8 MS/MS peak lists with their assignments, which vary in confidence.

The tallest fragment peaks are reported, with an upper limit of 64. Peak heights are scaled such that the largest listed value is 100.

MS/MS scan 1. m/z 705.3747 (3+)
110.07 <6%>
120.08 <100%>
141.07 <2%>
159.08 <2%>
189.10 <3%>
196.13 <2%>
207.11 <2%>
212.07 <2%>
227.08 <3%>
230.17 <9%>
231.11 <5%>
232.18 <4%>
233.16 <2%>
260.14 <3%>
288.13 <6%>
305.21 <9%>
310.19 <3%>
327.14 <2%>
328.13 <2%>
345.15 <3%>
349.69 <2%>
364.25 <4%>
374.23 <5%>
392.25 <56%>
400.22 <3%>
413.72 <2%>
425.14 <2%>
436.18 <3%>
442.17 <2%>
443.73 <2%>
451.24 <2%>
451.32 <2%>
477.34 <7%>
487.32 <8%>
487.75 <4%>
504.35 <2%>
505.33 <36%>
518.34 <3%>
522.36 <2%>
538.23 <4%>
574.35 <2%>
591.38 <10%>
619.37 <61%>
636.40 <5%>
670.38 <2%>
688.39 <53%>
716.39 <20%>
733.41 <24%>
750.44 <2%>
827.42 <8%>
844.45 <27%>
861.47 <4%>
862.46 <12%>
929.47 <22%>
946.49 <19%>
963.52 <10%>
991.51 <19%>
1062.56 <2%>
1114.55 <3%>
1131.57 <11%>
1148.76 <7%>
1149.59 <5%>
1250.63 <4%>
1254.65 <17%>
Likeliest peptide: no reliable match
Neutral mass: 2113.102 Da

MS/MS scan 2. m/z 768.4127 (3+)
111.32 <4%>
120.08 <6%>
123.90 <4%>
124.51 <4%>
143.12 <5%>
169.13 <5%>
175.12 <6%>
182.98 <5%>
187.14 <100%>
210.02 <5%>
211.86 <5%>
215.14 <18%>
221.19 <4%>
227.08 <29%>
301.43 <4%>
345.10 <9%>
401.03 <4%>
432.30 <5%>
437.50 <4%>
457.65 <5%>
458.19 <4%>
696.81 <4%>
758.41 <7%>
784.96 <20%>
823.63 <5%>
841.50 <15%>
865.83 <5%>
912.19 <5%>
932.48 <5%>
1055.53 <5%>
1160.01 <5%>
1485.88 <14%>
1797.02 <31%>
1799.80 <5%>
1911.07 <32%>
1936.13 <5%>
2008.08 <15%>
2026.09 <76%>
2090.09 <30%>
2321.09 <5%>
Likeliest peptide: none found
Neutral mass: 2302.216 Da

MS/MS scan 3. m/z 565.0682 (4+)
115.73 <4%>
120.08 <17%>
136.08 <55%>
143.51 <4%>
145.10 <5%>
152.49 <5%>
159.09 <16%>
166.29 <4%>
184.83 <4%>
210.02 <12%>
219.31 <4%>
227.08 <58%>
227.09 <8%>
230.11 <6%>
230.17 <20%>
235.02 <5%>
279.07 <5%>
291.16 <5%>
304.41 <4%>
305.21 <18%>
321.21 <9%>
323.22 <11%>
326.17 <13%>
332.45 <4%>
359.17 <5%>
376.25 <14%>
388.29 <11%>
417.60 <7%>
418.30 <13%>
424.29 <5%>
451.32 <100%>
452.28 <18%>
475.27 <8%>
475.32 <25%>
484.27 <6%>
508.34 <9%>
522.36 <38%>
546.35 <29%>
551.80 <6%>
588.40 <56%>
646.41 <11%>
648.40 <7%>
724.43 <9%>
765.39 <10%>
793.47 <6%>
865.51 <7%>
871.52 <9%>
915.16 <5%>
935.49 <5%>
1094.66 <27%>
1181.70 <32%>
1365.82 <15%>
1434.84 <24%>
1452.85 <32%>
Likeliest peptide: [TMTpro]-AVIYNPATQADWTAK[TMTpro] 0.85
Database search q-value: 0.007; Protein: Myosin-10 (Myh10, Q9JLT0); Neutral mass: 2256.244 Da; Order taken from the database: Y4-N5, P6-T13
Peak labels: 136.08 = imm Y; 159.09 = imm W; 305.21 = intact tag; 359.17 = internal-WTA; 376.25 = b1; 451.32 = y1; 475.32 = b2; 522.36 = y2; 588.40 = b3; 865.51 = b5

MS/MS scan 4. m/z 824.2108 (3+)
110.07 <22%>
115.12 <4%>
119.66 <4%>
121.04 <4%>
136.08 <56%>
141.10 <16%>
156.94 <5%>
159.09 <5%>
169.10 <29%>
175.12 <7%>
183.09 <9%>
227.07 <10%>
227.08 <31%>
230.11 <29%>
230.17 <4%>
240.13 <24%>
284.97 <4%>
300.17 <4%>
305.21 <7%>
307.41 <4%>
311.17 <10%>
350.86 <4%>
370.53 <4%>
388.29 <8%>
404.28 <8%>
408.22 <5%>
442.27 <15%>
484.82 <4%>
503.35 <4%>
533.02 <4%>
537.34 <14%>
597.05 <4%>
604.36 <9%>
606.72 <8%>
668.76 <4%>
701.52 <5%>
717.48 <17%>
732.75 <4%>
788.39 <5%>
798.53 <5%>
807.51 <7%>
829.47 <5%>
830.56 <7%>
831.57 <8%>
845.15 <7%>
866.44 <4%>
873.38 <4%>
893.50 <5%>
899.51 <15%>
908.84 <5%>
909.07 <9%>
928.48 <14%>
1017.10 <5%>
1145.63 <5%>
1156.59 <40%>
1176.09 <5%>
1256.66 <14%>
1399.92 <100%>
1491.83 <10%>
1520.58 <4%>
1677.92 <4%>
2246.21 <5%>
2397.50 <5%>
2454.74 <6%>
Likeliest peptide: [TMTpro]-HK[TMTpro]YK[TMTpro]PIAK[TMTpro]LR 0.30
Neutral mass: 2469.611 Da
Peak labels: 110.07 = imm H; 136.08 = imm Y; 175.12 = y1; 305.21 = intact tag; 442.27 = b1; 533.02 = y8^3; 717.48 = y7^2

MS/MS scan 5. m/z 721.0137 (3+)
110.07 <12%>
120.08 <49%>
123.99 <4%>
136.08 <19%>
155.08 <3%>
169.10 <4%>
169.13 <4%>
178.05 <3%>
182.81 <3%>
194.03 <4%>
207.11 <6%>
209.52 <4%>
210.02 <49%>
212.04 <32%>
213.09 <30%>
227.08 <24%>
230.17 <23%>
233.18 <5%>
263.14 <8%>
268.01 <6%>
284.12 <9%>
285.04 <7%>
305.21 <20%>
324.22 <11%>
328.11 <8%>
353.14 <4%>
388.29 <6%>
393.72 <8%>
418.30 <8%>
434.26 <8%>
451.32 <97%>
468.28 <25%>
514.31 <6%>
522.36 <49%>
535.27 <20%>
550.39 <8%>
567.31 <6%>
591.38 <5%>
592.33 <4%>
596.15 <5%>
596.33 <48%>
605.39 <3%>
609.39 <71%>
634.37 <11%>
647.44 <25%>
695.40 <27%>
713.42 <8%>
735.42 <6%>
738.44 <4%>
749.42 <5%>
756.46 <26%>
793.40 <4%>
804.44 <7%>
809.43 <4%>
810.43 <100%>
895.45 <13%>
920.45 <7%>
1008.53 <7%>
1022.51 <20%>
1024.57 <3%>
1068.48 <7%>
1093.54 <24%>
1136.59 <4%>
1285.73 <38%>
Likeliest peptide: unidentified
Neutral mass: 2160.019 Da

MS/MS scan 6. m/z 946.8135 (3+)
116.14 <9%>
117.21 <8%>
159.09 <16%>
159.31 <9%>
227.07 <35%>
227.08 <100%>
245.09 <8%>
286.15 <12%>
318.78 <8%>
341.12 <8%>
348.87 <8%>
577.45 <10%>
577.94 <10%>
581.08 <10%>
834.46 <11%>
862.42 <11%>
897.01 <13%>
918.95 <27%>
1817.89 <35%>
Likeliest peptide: [TMTpro]-QDVHAFLM[Oxidation]ENLTNGGVLELMMR 0.25; [TMTpro]-QDVHAFLMENLTNGGVLELM[Oxidation]MR 0.20; [TMTpro]-QDVHAFLMENLTNGGVLELMM[Oxidation]R 0.15
Positional isomers that this scan does not fully resolve.
Neutral mass: 2837.419 Da
Peak labels for the leading candidate: 862.42 = y15^2; 918.95 = y16^2

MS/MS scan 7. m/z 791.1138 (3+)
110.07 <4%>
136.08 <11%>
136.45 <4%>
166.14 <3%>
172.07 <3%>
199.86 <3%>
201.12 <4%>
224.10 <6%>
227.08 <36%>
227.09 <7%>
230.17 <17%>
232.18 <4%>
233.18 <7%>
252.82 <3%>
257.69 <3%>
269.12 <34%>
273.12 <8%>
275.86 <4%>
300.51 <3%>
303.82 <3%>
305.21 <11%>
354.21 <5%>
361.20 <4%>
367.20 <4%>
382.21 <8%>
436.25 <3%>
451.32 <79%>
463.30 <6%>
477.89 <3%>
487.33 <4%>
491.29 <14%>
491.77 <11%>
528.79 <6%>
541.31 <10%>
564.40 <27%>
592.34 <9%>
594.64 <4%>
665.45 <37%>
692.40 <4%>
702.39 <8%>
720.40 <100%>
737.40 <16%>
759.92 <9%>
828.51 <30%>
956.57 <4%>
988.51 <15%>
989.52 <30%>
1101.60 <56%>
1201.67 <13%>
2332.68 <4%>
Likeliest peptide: no confident match
Neutral mass: 2370.320 Da

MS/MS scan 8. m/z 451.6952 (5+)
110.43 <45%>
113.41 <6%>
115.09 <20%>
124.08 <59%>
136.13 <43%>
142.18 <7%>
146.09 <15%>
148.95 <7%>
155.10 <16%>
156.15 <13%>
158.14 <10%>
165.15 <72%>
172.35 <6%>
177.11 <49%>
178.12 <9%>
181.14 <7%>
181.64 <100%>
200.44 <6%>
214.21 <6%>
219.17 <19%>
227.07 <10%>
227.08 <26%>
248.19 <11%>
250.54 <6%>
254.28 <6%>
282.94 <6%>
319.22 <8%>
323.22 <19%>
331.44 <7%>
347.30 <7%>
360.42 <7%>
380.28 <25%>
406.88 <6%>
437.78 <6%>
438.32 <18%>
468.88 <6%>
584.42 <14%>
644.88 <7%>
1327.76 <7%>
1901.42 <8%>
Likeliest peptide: no confident match
Neutral mass: 2253.440 Da

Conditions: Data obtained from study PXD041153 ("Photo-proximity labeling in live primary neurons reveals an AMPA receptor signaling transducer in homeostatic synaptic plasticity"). Source organism: Rattus norvegicus. Photo-proximity labeling with antibody-conjugated flavin photocatalysts was used in live primary rat neurons to biotinylate and recover proteins near the GluA1 subunit of AMPA receptors. Enriched proteins were quantified by TMT multiplexed proteomics to find interactors, leading to a calcium sensor involved in homeostatic plasticity. Proteins were digested with trypsin. MS used: Orbitrap Exploris 480. These are deconvoluted peaks, so an ion of higher charge, the precursor included, can appear at its 1+ m/z.